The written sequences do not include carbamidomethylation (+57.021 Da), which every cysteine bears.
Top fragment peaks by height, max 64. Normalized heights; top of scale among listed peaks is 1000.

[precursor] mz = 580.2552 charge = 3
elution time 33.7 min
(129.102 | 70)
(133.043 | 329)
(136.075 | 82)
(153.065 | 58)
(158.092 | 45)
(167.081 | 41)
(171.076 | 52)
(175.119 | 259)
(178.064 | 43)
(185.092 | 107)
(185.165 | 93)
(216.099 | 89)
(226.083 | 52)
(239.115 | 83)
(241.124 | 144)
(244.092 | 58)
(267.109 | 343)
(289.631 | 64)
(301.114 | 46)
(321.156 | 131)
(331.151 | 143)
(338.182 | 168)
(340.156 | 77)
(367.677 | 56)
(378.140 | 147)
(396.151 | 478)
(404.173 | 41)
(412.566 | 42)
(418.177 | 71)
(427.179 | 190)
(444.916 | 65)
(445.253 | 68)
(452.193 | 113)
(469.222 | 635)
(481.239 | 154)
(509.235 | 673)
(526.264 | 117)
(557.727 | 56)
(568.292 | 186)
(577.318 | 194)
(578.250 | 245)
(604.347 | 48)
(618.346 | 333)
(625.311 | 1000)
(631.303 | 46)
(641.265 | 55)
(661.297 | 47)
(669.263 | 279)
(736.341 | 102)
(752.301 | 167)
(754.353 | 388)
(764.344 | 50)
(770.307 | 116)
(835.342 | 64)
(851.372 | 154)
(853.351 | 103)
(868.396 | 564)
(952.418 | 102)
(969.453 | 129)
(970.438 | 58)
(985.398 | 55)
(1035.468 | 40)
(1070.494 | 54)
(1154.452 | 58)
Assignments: 175.12 y1, 338.18 y2, 469.22 y3, 568.29 y4, 625.31 y5, 754.35 y6, 868.40 y7, 969.45 y8, 1070.49 y9, 267.11 b2, 396.15 b3, 509.24 b4, 669.26 b5, 770.31 b6, 985.40 b8, 557.73 b9++, 158.09 y1-NH3, 321.16 y2-NH3, 452.19 y3-NH3, 736.34 y6-H2O, 851.37 y7-NH3, 952.42 y8-NH3, 378.14 b3-H2O, 752.30 b6-H2O, 853.35 b7-H2O, 427.18 b7-H2O++, 1154.45 b10-NH3, 239.12 a2, 481.24 a4, 216.10 int(TN), 226.08 int(NE-H2O), 244.09 int(NE), 301.11 int(NEG), 133.04 imm(C(cam)), 136.08 imm(Y)
Candidates:
* HEEICTTNEGVMYR 0.99
PTMs: only the fixed ones
Precursor mass error: -0.7 ppm
Explained intensity: 75%
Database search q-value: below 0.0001
Neutral mass: 1737.744 Da
Residues the ladder does not order: H1-E2

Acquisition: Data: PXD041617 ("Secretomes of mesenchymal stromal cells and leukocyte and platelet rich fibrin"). Species: Homo sapiens. Recorded for this sample: material: L-PRF conditioned medium; extract: conditioned medium, 3 kDa ultrafiltration. Proteins were proteolysed with trypsin. Recorded with HCD fragmentation (instrument: LTQ Orbitrap Elite).